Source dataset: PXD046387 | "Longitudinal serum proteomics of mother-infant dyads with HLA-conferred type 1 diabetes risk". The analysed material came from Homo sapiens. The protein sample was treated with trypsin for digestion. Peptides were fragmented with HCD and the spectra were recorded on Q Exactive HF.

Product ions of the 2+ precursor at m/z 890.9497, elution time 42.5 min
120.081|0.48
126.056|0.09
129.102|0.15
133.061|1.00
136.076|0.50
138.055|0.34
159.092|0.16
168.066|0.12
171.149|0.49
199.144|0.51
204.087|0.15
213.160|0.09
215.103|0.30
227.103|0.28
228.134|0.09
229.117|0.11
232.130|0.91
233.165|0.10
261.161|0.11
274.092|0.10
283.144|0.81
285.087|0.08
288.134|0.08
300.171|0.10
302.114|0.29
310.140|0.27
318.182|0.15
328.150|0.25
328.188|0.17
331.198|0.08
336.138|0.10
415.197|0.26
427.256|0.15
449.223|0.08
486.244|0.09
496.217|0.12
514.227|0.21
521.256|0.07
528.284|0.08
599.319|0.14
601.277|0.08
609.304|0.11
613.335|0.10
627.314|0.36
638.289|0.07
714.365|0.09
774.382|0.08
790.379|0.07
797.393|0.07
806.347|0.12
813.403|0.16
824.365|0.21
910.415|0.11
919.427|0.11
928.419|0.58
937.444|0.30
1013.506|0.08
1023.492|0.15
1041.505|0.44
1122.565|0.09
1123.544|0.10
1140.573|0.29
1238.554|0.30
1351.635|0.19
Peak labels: 133.061 y1, 232.130 y2, 331.198 y3, 638.289 b5, 824.365 b6, 937.444 b7, 1238.554 b9, 1351.635 b10, 215.103 y2-NH3, 806.347 b6-H2O, 919.427 b7-H2O, 283.144 a2, 171.149 int VV-CO, 199.144 int VV, 213.160 int LV, 227.103 int PE, 229.117 int DL, 288.134 int TW, 300.171 int WI, 302.114 int WD, 310.140 int PET-H2O, 328.150 int PET, 328.188 int DLV, 415.197 int IWD, 427.256 int DLVV, 514.227 int PETW, 528.284 int IWDL, 601.277 int WIWD, 627.314 int PETWI, 120.081 imm F, 136.076 imm Y, 159.092 imm W
Ranked matches:
1. YFPETWIWDLVVVN: 99%
Modified residues: none
Elemental formula: C89H121N17O22
Calculated monoisotopic mass: 1779.8872 Da
Share of listed intensity explained: 67%
Bond coverage: 8 of 13
Protein match: Alpha-2-macroglobulin (A2M, P01023)
Residues: 734-747
Observed mass: 1779.885 Da
Cleavage: one end was not made by the enzyme
Residues the ladder does not order: Y1-T5, W8-D9